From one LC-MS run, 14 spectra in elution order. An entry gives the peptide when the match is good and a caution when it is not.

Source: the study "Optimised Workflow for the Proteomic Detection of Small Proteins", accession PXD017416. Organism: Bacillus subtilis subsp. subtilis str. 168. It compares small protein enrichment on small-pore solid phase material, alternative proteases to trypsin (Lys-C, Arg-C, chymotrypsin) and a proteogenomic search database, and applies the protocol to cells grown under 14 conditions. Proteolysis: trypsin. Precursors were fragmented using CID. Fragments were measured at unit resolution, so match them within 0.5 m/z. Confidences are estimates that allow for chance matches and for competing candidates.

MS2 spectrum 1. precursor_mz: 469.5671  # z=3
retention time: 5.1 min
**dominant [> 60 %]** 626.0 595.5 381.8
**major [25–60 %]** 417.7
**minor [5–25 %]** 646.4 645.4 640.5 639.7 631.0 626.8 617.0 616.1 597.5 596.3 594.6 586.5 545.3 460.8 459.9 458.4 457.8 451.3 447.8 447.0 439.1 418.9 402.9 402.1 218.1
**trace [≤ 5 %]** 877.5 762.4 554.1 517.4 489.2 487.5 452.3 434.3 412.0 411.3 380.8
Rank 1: GVGSTKN(deam)GRDSEAK - 99%
Assignments: 626.0 -> y(12)++, 595.5 -> b(12)++, 381.8 -> y(7)++, 417.7 -> y(12)+++, 617.0 -> y(12)-H2O++, 645.4 -> b(7), 218.1 -> y(2), 586.5 -> b(12)-H2O++, 631.0 -> b(13)++, 439.1 -> y(8)++, 402.1 -> b(5), 646.4 -> b(7) 13C, 597.5 -> y(11)++, 434.3 -> y(4), 762.4 -> y(7), 877.5 -> y(8)

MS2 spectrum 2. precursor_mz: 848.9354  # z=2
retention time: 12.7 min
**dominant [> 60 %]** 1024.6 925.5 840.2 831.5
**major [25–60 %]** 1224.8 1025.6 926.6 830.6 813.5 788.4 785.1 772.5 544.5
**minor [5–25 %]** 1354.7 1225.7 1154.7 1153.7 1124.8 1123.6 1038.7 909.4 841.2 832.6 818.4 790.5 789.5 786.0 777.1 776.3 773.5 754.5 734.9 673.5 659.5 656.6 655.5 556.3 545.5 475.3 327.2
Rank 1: KTNQ(deam)TVVHEDNAAIR - 50%; or KTN(deam)QTVVHEDNAAIR - 45%
Same sequence; the site is what is uncertain.
Assignments for the leading candidate: 925.5 -> y(8), 1024.6 -> y(9), 840.2 -> p-H2O++, 785.1 -> y(14)++, 544.5 -> y(5), 926.6 -> y(8) 13C, 1025.6 -> y(9) 13C, 788.4 -> y(7), 772.5 -> b(7), 1224.8 -> y(11), 1153.7 -> b(10), 1123.6 -> y(10), 659.5 -> y(6), 1225.7 -> y(11) 13C, 909.4 -> b(8), 1124.8 -> y(10) 13C, 656.6 -> b(6)-NH3, 1154.7 -> b(10) 13C, 673.5 -> b(6), 754.5 -> b(7)-H2O, 773.5 -> b(7) 13C, 789.5 -> y(7) 13C, 327.2 -> b(3)-NH3, 655.5 -> b(6)-H2O, 545.5 -> y(5) 13C, 1038.7 -> b(9), 556.3 -> b(5)-H2O

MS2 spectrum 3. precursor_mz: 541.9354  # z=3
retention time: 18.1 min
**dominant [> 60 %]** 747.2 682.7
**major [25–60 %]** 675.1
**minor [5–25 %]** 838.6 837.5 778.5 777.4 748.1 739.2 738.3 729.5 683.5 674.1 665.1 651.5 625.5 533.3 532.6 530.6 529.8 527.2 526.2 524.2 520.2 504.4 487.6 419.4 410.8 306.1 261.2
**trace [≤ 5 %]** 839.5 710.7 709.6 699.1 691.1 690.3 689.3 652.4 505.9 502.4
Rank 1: MQN(deam)GKVKWFNNEK - 50%; or MQ(deam)NGKVKWFNNEK - 45%
Same sequence; the site is what is uncertain.
Assignments for the leading candidate: 682.7 -> y(11)++, 747.2 -> y(12)++, 675.1 -> b(11)++, 625.5 -> y(10)++, 837.5 -> y(6), 651.5 -> y(5), 419.4 -> y(6)++, 838.6 -> y(6) 13C, 504.4 -> y(4), 652.4 -> y(5) 13C

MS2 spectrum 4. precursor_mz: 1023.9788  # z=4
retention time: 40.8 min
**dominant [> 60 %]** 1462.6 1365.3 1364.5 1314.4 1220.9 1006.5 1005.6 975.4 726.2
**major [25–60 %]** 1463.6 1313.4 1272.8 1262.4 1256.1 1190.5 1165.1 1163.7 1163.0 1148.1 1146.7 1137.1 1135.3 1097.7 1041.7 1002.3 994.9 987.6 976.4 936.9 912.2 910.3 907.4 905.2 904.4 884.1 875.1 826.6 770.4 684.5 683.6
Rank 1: NPVNVKGEKTTPVTWDMNC(cam)LEEVC(cam)GAC(cam)SMVIN(deam)GKPR selected as M+1 - 35%; or N(deam)PVNVKGEKTTPVTWDMNC(cam)LEEVC(cam)GAC(cam)SMVIN(deam)GKPR - 20%; or NPVN(deam)VKGEKTTPVTWDMNC(cam)LEEVC(cam)GAC(cam)SMVIN(deam)GKPR - 15%; or NPVNVKGEKTTPVTWDMN(deam)C(cam)LEEVC(cam)GAC(cam)SMVIN(deam)GKPR - 5%
Assignments for the leading candidate: 1314.4 -> y(22)++, 1462.6 -> y(25)++, 1220.9 -> y(21)++, 1190.5 -> y(31)+++, 1163.7 -> y(20)++, 910.3 -> y(23)+++, 884.1 -> b(16)++, 1002.3 -> y(9), 826.6 -> b(15)++

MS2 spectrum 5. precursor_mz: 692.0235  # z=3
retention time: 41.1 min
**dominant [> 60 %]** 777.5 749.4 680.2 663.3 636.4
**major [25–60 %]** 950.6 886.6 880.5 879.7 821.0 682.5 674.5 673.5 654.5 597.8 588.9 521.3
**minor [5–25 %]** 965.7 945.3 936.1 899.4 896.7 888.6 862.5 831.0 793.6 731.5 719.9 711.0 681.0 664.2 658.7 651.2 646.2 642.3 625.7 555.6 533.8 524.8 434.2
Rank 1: NALGKPVITATQMLDSMQR - 99%
Assignments: 663.3 -> b(13)++, 636.4 -> y(5), 749.4 -> y(6), 777.5 -> b(15)++, 950.6 -> b(18)++, 880.5 -> y(7), 521.3 -> y(4), 821.0 -> b(16)++, 597.8 -> b(12)++, 654.5 -> b(13)-H2O++ or y(18)+++, 886.6 -> b(17)++, 879.7 -> y(16)-H2O++, 719.9 -> b(14)++, 533.8 -> b(11)++, 793.6 -> b(8), 888.6 -> y(16)++, 711.0 -> b(14)-H2O++, 945.3 -> y(17)++, 434.2 -> y(3), 555.6 -> y(9)++, 965.7 -> b(10)

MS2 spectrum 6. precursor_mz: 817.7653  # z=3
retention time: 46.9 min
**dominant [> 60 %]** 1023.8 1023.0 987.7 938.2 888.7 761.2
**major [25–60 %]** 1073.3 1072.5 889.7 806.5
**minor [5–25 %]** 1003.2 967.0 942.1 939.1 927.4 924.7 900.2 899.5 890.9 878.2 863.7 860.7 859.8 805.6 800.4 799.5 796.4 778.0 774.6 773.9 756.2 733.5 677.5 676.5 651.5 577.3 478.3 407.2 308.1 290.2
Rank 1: GLHVAVVGATGAVGQ(deam)QMLKTLEDR - 45%; or GLHVAVVGATGAVGQQ(deam)MLKTLEDR - 40%
Same sequence; the site is what is uncertain.
Assignments for the leading candidate: 1023.0 -> y(20)++, 888.7 -> y(17)++, 938.2 -> y(18)++, 761.2 -> y(6) or y(22)+++, 987.7 -> y(19)++, 1072.5 -> y(21)++, 676.5 -> b(7), 577.3 -> b(6), 859.8 -> y(16)++, 308.1 -> b(3), 290.2 -> y(2), 773.9 -> y(14)++, 733.5 -> b(8), 407.2 -> b(4), 478.3 -> b(5), 677.5 -> b(7) 13C

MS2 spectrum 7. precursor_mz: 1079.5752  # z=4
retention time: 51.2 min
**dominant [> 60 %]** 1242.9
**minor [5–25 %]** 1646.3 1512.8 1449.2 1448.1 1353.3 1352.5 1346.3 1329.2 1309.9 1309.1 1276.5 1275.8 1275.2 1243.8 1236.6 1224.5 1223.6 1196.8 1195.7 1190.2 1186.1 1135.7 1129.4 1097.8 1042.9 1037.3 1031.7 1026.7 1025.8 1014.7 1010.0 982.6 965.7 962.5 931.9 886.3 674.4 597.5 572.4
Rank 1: FIETVGTYNPVAKPAEVKIDEELALKWLQTGAKPSDTVR selected as M+1 - 45%; or FIETVGTYNPVAKPAEVKIDEELALKWLQ(deam)TGAKPSDTVR - 30%; or FIETVGTYN(deam)PVAKPAEVKIDEELALKWLQTGAKPSDTVR - 5%
Assignments for the leading candidate: 1448.1 -> y(26)++, 1309.1 -> y(36)+++, 1223.6 -> y(33)+++, 1512.8 -> b(27)-H2O++, 1031.7 -> y(10), 965.7 -> y(26)+++, 1186.1 -> y(21)++, 674.4 -> y(6), 886.3 -> y(16)++, 572.4 -> b(5)-H2O

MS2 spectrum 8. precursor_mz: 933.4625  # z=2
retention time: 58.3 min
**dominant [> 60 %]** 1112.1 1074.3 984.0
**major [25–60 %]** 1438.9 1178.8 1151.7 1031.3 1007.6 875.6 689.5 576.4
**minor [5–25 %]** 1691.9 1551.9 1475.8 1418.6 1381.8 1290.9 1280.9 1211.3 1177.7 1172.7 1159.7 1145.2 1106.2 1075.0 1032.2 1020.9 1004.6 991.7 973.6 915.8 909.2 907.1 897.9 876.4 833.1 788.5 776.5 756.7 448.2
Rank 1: SNILGTEFQ(deam)SVLQC(cam)IR - 99%
Assignments: 689.5 -> y(5), 875.6 -> y(7), 1151.7 -> y(9), 1438.9 -> y(12), 576.4 -> y(4), 1691.9 -> b(15), 448.2 -> y(3), 1280.9 -> y(10), 1159.7 -> b(11)-H2O, 1004.6 -> y(8), 788.5 -> y(6), 1177.7 -> b(11), 776.5 -> y(13)++, 1381.8 -> y(11), 1290.9 -> b(12), 876.4 -> y(7) 13C, 833.1 -> y(14)++, 973.6 -> b(9)-H2O, 1551.9 -> y(13)

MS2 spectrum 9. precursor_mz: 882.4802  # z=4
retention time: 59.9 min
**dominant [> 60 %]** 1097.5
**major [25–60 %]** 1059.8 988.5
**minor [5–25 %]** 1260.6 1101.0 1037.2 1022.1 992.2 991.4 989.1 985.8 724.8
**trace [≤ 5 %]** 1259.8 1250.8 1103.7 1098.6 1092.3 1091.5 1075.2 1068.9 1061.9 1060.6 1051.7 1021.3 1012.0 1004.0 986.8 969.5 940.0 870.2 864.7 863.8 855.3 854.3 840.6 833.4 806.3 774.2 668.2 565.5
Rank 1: (+26)-LVLNVGYSHPVEIVPEEGIEIEVPSQTKVVVK - 30%
Assignments: 1097.5 -> y(20)++, 988.5 -> y(27)+++, 991.4 -> y(18)++ or b(9)-H2O, 1101.0 -> b(20)++, 985.8 -> y(9), 565.5 -> b(5), 1259.8 -> y(23)++, 986.8 -> y(9) 13C

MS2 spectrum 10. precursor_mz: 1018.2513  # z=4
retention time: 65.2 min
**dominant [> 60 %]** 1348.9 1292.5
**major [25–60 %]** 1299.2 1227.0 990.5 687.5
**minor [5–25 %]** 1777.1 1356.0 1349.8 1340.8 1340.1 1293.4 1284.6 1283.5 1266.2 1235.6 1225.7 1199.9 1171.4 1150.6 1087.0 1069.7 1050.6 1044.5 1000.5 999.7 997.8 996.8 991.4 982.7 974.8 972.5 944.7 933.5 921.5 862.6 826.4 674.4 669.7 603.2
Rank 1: MNIFEASQPNFLEQLDLSKYTLLPNTAGASTAEEAVR selected as M+1 - 60%; or MNIFEASQPNFLEQ(deam)LDLSKYTLLPNTAGASTAEEAVR - 10%; or MNIFEASQPN(deam)FLEQLDLSKYTLLPNTAGASTAEEAVR - 5%; or MNIFEASQPNFLEQLDLSKYTLLPN(deam)TAGASTAEEAVR - 5%
Assignments for the leading candidate: 1348.9 -> b(23)++, 1292.5 -> b(22)++, 687.5 -> y(14)++, 990.5 -> y(10), 1227.0 -> b(21)-H2O++, 1050.6 -> y(29)+++, 921.5 -> b(8), 862.6 -> y(8), 991.4 -> y(10) 13C, 1235.6 -> b(21)++, 972.5 -> y(10)-H2O, 1044.5 -> y(11)-NH3 or y(29)-H2O+++, 996.8 -> y(19)++, 674.4 -> y(6), 933.5 -> y(9), 603.2 -> y(5)

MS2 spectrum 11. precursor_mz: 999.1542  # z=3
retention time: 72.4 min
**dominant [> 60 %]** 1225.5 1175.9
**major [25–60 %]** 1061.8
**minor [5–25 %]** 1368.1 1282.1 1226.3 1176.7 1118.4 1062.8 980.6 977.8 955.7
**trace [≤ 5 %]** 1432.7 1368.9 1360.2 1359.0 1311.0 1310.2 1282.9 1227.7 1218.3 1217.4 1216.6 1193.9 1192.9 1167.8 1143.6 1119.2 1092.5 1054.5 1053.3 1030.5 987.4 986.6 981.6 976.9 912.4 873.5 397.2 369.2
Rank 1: MEN(deam)GIVDLPATLAEALEEFKSN(deam)EVM(ox)VK - 75%
Assignments: 1225.5 -> y(22)++, 1175.9 -> y(21)++, 1061.8 -> y(19)++, 1368.1 -> y(25)++, 1118.4 -> y(20)++, 1282.1 -> y(23)++, 955.7 -> y(26)+++, 873.5 -> b(8), 1311.0 -> y(24)++, 1227.7 -> y(10), 1432.7 -> y(26)++, 1216.6 -> y(22)-H2O++

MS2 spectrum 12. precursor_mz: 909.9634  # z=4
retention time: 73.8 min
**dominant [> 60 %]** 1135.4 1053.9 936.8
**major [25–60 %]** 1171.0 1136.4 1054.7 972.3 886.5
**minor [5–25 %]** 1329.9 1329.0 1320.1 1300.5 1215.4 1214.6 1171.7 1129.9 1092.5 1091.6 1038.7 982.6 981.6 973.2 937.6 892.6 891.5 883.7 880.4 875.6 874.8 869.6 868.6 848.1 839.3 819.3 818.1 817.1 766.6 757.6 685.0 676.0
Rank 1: KGGGEIVNLLGN(deam)GSAYYAPAASLTEMVEAILKDQR - 30%; or KGGGEIVNLLGNGSAYYAPAASLTEMVEAILKDQ(deam)R - 25%
Same sequence; the site is what is uncertain.
Assignments for the leading candidate: 1053.9 -> y(19)++, 1135.4 -> y(20)++, 936.8 -> y(17)++, 972.3 -> y(18)++, 1171.0 -> y(21)++, 886.5 -> y(25)+++, 1329.0 -> y(25)++, 981.6 -> b(10), 883.7 -> b(18)++, 1214.6 -> y(22)++, 868.6 -> b(9), 766.6 -> b(16)++, 685.0 -> b(15)++, 1300.5 -> y(24)++, 848.1 -> b(17)++, 1038.7 -> b(11), 982.6 -> b(10) 13C, 817.1 -> y(14)++

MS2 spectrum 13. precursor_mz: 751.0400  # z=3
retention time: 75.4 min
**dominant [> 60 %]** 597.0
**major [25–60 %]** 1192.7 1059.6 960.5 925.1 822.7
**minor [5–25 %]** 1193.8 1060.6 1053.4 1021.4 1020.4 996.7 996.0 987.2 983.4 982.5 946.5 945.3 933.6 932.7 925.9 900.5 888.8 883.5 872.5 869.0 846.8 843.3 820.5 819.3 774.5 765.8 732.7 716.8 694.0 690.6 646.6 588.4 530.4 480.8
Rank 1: (+26)-IFVTTEGWVPIYEKDSVNQ - 80%
Assignments: 597.0 -> y(10)++, 1059.6 -> b(9), 1192.7 -> y(10), 960.5 -> b(8), 987.2 -> b(17)-H2O++, 946.5 -> b(16)++, 982.5 -> y(8), 530.4 -> b(9)++, 1060.6 -> b(9) 13C, 1053.4 -> b(18)++, 588.4 -> b(5), 646.6 -> y(11)++, 774.5 -> b(7), 1193.8 -> y(10) 13C, 983.4 -> y(8) 13C, 819.3 -> y(7), 480.8 -> b(8)++, 996.0 -> b(17)++

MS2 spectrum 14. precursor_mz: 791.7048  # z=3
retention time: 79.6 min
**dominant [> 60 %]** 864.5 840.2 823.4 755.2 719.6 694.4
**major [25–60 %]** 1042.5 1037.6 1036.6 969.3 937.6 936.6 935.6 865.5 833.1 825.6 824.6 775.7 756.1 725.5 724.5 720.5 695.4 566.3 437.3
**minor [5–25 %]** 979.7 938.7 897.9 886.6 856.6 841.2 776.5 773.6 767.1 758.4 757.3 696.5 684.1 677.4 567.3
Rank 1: DGFYQIVNVQ(deam)SDAAAVQEFDR - 60%; or DGFYQIVN(deam)VQSDAAAVQEFDR - 20%
Same sequence; the site is what is uncertain.
Assignments for the leading candidate: 864.5 -> y(7), 694.4 -> y(5), 823.4 -> b(7), 566.3 -> y(4), 695.4 -> y(5) 13C, 724.5 -> b(6), 865.5 -> y(7) 13C, 969.3 -> b(18)++, 935.6 -> y(8), 1036.6 -> b(9), 1042.5 -> b(19)++, 725.5 -> b(6) 13C, 437.3 -> y(3), 567.3 -> y(4) 13C, 767.1 -> y(14)-H2O++, 677.4 -> y(5)-NH3